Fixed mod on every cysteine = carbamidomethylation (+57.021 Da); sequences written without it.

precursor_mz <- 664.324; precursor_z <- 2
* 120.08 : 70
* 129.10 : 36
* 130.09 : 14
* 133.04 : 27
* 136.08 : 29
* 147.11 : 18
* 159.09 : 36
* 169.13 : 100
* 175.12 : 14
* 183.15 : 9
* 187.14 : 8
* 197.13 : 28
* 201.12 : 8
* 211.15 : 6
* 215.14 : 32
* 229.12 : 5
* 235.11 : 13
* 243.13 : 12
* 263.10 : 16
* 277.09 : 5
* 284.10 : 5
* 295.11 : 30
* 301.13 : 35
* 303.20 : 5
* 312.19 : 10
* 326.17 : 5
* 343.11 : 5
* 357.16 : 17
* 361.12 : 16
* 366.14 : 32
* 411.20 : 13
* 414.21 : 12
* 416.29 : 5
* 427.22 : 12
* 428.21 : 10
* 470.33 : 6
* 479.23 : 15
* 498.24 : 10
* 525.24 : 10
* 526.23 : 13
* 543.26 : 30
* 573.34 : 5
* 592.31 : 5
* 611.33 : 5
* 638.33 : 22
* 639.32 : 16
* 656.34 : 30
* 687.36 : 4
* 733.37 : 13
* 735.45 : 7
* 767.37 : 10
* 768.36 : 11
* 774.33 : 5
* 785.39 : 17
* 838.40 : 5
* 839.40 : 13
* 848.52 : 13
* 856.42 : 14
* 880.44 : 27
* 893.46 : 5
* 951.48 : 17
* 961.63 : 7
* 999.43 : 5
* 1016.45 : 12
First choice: EIWNIEACPVP, probability 99%
PTMs: only the fixed ones
Theoretical neutral mass: 1326.6278 Da
Explained intensity: 40%
Backbone bonds with an ion: 7 of 10
Precursor neutral mass: 1326.633 Da
Residues the ladder does not order: E1-I2, W3-N4, V10-P11
Peak identities:
159.09  immonium W
215.14  y2
543.26  b4
656.34  b5
197.13  y2-H2O
133.04  immonium C(cam)
638.33  b5-H2O
357.16  int. CPV
785.39  b6
639.32  b5-NH3
361.12  int. EAC
856.42  b7
526.23  b4-NH3
839.40  b7-NH3
411.20  b3-H2O
243.13  b2
414.21  int. IWN
1016.45  b8
768.36  b6-NH3
767.37  b6-H2O
428.21  int. NIEA
312.19  y3
525.24  b4-H2O
343.11  int. EAC-H2O
999.43  b8-NH3

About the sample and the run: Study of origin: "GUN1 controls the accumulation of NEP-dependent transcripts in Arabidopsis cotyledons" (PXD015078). The sample was obtained from Arabidopsis thaliana. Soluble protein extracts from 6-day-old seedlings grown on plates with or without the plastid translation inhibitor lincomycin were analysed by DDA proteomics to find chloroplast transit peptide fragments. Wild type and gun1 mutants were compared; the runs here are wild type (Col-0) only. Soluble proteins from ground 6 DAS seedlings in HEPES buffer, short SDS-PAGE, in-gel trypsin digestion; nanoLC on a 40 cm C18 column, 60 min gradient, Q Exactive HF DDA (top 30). Sample details: strain: Col-0; genotype: wild type; material: seedlings (cotyledons); treatment: none (no lincomycin); time: 6 days after sowing; extract: soluble protein fraction. The enzyme used for digestion was trypsin.